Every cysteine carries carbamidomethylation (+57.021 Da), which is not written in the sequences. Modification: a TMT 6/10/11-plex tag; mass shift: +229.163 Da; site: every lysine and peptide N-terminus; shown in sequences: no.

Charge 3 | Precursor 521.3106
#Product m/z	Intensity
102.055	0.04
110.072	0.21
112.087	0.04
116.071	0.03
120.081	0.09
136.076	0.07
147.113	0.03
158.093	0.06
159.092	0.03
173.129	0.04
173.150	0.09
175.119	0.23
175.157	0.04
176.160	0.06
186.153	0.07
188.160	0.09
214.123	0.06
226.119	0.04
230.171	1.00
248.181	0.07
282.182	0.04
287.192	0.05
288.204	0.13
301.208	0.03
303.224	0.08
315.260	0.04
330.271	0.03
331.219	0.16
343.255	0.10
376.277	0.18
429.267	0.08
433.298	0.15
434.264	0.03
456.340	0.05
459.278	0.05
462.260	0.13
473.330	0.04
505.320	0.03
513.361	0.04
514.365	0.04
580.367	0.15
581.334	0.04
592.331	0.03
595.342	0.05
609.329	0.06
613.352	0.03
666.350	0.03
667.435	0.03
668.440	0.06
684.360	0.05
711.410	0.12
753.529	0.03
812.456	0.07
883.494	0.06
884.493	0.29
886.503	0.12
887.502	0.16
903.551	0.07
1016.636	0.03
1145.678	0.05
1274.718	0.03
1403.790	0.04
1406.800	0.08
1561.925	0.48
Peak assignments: immonium E 102.055 | immonium R-NH3 112.087 | y1-NH3 158.093 | y1 175.119 | tag ion 230.171 | y2 288.204 | b4 903.551 | b5 1016.636 | b6 1145.678 | b7 1274.718 | precursor 1561.925
Best candidate: MNAKLEELR - 90%
Theoretical neutral mass: 1560.9063 Da | Bond coverage: 5 of 8 | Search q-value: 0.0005 | Precursor neutral mass: 1560.910 Da

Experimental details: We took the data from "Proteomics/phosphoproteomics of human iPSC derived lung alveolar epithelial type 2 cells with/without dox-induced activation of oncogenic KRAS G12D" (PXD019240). Material from Homo sapiens was analysed. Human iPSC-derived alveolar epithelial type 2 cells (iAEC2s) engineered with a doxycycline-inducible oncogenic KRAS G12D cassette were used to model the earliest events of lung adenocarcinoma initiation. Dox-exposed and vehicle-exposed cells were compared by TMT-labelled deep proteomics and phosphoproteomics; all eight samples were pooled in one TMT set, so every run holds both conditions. Experimental condition: strain: iPSC line with NKX2-1 GFP and SFTPC tdTomato reporters; material: iPSC-derived alveolar epithelial type 2 cells; genotype: doxycycline-inducible KRAS G12D in AAVS1; extract: whole proteome; tmt mix: doxycycline vs vehicle. enzyme=trypsin. Instrument of acquisition: Q Exactive HF-X. Fragment m/z values are singly charged equivalents where a charge could be assigned, and as recorded otherwise.